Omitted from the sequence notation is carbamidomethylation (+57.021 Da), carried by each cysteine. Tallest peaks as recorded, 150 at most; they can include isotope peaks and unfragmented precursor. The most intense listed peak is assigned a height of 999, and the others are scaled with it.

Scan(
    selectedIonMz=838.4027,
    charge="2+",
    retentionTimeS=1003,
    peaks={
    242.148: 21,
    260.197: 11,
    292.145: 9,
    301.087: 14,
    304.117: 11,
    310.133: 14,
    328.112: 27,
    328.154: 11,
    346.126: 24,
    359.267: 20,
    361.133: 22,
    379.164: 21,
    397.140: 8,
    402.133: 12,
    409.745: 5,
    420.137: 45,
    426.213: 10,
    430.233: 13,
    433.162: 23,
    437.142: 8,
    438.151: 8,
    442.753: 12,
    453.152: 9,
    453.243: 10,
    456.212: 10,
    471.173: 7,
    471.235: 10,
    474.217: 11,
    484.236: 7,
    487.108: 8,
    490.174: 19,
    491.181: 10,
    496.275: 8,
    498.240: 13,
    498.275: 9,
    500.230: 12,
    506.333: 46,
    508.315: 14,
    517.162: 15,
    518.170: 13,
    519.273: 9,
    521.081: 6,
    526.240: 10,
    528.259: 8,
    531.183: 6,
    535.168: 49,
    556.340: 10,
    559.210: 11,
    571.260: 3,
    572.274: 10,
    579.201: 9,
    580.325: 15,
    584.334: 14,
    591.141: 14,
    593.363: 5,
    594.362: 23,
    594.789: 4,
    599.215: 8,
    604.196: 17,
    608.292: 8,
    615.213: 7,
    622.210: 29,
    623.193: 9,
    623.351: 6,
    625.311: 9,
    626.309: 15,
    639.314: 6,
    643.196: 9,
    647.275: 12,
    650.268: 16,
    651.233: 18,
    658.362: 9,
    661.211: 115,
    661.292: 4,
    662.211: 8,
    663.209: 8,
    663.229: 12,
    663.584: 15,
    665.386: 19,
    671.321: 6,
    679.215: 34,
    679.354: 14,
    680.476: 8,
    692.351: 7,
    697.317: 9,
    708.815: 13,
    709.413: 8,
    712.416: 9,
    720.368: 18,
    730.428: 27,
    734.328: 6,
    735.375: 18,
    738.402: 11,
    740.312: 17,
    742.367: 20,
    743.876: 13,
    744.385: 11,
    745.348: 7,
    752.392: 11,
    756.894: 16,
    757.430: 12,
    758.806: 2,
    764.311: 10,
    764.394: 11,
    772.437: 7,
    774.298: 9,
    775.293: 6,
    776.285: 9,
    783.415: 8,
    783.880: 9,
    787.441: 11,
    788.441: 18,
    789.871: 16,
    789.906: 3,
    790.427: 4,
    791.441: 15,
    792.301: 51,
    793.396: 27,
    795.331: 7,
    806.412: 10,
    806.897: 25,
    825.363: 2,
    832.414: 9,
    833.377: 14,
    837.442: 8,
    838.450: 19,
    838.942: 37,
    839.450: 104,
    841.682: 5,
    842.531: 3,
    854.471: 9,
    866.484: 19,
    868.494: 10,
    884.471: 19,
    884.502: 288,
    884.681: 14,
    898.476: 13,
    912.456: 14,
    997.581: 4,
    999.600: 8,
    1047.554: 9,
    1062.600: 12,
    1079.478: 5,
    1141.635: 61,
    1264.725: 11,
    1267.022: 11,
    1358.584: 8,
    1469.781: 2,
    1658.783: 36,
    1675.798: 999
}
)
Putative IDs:
#1 (ac)-M(ox)ETDSGIPGHSFVLK: 99%
Modified residues: acetylation on the N-terminus and oxidation on M1
Mass error: -0.9 ppm
Explained intensity: 62%
Cleavages seen: 13 of 14
Observed mass: 1674.791 Da
Fragment assignments: 260.197 y2; 301.087 b2-18; 328.112 int(ETD-18); 346.126 int(ETD); 359.267 y3; 361.133 int(TDSG); 402.133 b3-18; 420.137 b3; 442.753 y8^2+; 471.173 b4-64; 471.235 int(HSFV); 506.333 y4; 517.162 b4-18; 526.240 int(PGHSF); 535.168 b4; 593.363 y5; 604.196 b5-18; 622.210 b5; 625.311 int(PGHSFV); 650.268 b12-18^2+; 651.233 a6; 661.211 b6-18; 662.211 b6-18 isotope; 679.215 b6; 679.354 y13^2+; 708.815 b13^2+; 712.416 y6-18; 730.428 y6; 735.375 y14-17^2+; 743.876 y14^2+; 764.311 a7; 774.298 b7-18; 787.441 y7; 792.301 b7; 825.363 b8-64; 866.484 y8-18; 884.502 y8; 997.581 y9; 1141.635 y11; 1675.798 p

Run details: In terms of species, the sample is from Saccharomyces cerevisiae. Protease used: trypsin. For these measurements the instrument was timsTOF Pro.